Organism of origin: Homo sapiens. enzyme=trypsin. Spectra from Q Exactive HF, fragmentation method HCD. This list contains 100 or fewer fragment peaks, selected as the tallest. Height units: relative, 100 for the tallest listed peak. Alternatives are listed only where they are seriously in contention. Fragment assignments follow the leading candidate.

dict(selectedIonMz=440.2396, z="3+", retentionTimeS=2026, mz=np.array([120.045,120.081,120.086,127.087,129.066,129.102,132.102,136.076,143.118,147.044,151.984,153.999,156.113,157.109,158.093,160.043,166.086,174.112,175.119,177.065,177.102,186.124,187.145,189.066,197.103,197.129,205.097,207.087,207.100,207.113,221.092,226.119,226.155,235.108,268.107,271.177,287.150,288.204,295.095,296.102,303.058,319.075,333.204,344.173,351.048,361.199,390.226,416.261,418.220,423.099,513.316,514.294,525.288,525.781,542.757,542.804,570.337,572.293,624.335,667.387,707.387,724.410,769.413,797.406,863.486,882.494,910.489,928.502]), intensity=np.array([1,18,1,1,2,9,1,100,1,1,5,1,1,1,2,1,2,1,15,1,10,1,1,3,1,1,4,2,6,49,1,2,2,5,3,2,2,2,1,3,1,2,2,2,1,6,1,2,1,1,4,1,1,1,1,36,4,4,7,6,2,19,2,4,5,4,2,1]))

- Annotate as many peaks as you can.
  175.119  y1+ +R
288.204  y2+ +L
416.261  y3+ +Q
513.316  y4+ +P
570.337  y5+ +G
667.387  y6+ +P
724.410  y7+ +G
514.294  y9++ +FR
542.804  y10++ +G
624.335  y11++ +Y
235.108  b2+ +AY
157.109  y1-H2O+
158.093  y1-NH3+
271.177  y2-NH3+
707.387  y7-NH3+
863.486  y8-NH3+
207.113  a2+
177.102  internal GF-CO
205.097  internal GF
221.092  internal YG
226.119  internal PQ
361.199  internal GFR
418.220  internal GFRG
120.081  F immonium
136.076  Y immonium

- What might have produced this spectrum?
  AYGFRGPGPQLR [99%]

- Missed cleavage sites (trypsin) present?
  Missed cleavage count: 1; located after R5.

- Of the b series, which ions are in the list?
  b2.